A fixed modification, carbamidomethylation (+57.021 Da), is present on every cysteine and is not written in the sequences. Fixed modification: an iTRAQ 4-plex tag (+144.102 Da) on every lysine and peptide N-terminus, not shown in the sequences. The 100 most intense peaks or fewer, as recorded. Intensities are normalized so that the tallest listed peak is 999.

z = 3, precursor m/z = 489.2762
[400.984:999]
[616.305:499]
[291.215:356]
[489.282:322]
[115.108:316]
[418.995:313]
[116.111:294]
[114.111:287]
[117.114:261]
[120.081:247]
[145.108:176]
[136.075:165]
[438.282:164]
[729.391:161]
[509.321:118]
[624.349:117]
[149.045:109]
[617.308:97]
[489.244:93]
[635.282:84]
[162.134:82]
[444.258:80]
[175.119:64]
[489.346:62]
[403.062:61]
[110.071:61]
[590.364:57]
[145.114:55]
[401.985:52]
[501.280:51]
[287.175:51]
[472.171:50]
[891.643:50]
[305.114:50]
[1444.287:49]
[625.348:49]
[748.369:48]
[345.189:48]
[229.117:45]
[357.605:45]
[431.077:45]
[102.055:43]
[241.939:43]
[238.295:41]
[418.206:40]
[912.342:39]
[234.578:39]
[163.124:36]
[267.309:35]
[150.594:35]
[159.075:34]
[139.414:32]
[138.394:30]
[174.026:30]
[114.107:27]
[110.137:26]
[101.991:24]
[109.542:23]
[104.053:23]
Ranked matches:
  EAVGDLLDAFK, probability 99%
Elemental formula: C61[13C]6H108N14[15N]2O20
Theoretical neutral mass: 1464.8068 Da
Backbone bonds with an ion: 9 of 10
Taxon: Mus musculus
Precursor neutral mass: 1464.807 Da
Peak labels: 102.055 Imm-E; 114.107 reporter ion; 114.111 reporter ion; 115.108 reporter ion; 116.111 reporter ion; 117.114 reporter ion; 120.081 Imm-F; 145.108 cleaved tag; 291.215 y1; 345.189 b2; 438.282 y2; 444.258 b3; 501.280 b4; 509.321 y3; 616.305 b5; 617.308 b5 isotope; 624.349 y4; 625.348 y4 isotope; 729.391 b6

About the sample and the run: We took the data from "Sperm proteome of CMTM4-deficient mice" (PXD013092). The analysed material came from Mus musculus. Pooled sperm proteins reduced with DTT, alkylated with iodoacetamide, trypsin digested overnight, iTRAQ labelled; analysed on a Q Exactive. Conditions of this sample: material: sperm; itraq mix: Cmtm4 knockout and wild type. Protease used: trypsin. Which instrument? Q Exactive.